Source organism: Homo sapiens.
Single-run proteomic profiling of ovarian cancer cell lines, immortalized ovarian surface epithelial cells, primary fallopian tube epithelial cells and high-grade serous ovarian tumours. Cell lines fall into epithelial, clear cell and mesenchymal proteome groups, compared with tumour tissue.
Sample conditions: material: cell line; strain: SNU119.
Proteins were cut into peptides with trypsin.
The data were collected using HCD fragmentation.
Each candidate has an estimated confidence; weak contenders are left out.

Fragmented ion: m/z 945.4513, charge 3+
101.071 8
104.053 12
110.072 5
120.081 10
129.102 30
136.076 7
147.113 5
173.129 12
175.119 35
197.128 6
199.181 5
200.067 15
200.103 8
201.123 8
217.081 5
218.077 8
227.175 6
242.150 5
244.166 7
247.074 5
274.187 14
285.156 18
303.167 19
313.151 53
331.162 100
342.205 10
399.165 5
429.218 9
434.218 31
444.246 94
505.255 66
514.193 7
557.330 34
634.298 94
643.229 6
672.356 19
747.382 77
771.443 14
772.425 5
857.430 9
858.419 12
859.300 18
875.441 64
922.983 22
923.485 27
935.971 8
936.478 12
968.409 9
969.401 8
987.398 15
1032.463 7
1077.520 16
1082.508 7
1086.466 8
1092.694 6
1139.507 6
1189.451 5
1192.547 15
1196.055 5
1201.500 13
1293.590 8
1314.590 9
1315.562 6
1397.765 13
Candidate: [+43.0058]-SSILLDVKPWDDETDMAQLEAC[+57.0215]VR, probability 0.99
Modifications: carbamylation on the N-terminus and carbamidomethylation on C22; Chemical formula: C120H192N32O43S2; Precursor error: +2.1 ppm; Protein: Elongation factor 1-delta (EEF1D, P29692); Organism: Homo sapiens; Order taken from the database: S1-S2, P9-E13, M16-A17
Annotated peaks: imm(Q) 101.071 | imm(M) 104.053 | int. SI-CO 173.129 | y1 175.119 | int. IL-CO 199.181 | b2-H2O 200.067 | int. AQ 200.103 | int. SI 201.123 | int. TD 217.081 | b2 218.077 | int. IL 227.175 | int. QL 242.150 | int. DM 247.074 | y2 274.187 | a3 303.167 | b3-H2O 313.151 | b3 331.162 | int. LLD 342.205 | int. PWD 399.165 | y7-H2O++ 429.218 | y3 434.218 | b4 444.246 | y4 505.255 | int. PWDD 514.193 | b5 557.330 | y5 634.298 | b6 672.356 | y6 747.382 | y7-H2O 857.430 | y7-NH3 858.419 | y7 875.441 | y16++ 968.409 | y17++ 1032.463 | y9 1077.520 | y19++ 1139.507 | y10 1192.547 | y20++ 1196.055 | y11 1293.590